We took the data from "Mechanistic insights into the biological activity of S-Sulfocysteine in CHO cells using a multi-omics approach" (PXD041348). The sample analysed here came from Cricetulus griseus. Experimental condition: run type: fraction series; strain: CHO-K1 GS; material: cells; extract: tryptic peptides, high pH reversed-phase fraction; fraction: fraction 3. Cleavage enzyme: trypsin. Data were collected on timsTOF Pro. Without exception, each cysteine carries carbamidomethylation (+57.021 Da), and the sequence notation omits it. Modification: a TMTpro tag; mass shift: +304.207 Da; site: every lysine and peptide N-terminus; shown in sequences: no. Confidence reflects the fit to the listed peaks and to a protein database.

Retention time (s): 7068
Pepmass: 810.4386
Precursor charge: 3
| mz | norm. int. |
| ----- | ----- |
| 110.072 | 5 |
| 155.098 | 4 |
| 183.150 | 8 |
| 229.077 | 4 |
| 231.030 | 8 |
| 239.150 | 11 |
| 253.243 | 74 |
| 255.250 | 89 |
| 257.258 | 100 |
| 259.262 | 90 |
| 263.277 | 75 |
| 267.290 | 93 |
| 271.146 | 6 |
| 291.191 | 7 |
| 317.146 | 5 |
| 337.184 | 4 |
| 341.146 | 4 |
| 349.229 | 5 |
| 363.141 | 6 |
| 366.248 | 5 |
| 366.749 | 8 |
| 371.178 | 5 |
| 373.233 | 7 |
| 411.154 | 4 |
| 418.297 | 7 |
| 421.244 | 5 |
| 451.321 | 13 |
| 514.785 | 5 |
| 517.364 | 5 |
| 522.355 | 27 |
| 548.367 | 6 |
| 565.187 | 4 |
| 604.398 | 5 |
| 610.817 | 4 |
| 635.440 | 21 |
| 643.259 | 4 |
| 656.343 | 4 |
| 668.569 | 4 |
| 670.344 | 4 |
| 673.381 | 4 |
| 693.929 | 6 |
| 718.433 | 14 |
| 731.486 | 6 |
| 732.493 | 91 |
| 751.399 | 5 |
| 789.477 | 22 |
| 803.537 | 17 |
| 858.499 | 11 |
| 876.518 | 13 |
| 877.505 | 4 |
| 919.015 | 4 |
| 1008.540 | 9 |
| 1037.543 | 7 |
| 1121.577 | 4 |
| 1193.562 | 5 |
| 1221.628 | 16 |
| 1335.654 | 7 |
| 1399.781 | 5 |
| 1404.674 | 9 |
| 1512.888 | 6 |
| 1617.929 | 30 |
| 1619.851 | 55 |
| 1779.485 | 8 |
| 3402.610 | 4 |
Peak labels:
ion	m/z
y(4)²⁺	366.749
b(1)	418.297
y(1)	451.321
b(2)	517.364
y(2)	522.355
b(3)	604.398
y(3)	635.440
b(4)	718.433
y(4)	732.493
b(5)	789.477
y(5)	803.537
b(6)-H2O	858.499
b(6)	876.518
b(10)-H2O	1335.654
Match: IVSNASCTTDCLAPLAK (confidence 0.99)
Modified residues: only the fixed ones
Calculated mass: 2428.2951 Da
Precursor mass error: -0.5 ppm
Intensity explained: 24%
Bond coverage: 11 of 16
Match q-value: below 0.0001
Source protein: glyceraldehyde-3-phosphate dehydrogenase (phosphorylating) (I79_016405, G3HZA8)
Residues: 17-33
Neutral mass: 2428.294 Da